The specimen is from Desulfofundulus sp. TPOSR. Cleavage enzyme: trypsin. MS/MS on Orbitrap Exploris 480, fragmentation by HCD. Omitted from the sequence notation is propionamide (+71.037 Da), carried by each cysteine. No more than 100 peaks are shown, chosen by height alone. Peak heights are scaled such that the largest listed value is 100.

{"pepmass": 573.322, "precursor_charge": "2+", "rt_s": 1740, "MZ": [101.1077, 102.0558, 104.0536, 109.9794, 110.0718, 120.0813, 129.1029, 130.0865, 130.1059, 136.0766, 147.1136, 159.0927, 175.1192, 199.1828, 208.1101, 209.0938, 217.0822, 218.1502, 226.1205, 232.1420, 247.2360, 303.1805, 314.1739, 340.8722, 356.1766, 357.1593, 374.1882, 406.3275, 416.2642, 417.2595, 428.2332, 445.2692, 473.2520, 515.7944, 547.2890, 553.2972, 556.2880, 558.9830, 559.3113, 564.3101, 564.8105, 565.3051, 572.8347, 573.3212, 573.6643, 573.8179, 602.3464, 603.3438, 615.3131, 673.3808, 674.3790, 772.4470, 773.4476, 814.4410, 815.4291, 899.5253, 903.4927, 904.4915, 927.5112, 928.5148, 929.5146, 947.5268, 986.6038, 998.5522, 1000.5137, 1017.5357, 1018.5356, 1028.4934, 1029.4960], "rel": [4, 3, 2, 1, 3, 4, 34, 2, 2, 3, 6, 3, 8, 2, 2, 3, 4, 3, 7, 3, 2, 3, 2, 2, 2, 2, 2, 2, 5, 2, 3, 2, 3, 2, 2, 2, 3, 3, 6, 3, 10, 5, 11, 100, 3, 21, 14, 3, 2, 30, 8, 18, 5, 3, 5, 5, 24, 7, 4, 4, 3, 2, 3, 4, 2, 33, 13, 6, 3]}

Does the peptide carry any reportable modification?
No, nothing to report.

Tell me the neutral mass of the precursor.
Result 1144.629 Da; calc: (m/z − 1.00728) × 2.

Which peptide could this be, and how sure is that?
KNMVAWLAGR (secure)

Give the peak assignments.
101.11 a1, 104.05 Imm-M, 159.09 Imm-W, 175.12 y1, 226.12 b2-NH3, 232.14 y2, 303.18 y3, 356.18 b3-H2O, 357.16 b3-NH3, 374.19 b3, 416.26 y4, 428.23 internal-WLAG, 473.25 b4, 564.31 parent-H2O^2, 564.81 parent-NH3^2, 573.32 parent^2, 573.82 parent^2 M+1, 602.35 y5, 673.38 y6, 674.38 y6 M+1, 772.45 y7, 773.45 y7 M+1, 903.49 y8, 904.49 y8 M+1, 1000.51 y9-NH3, 1017.54 y9, 1018.54 y9 M+1

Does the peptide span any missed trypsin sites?
The missed-cleavage count is 1, with no cut after K1.

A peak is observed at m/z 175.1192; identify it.
The signal at m/z 175.1192 corresponds to y1, namely the last residue (R), charge 1+.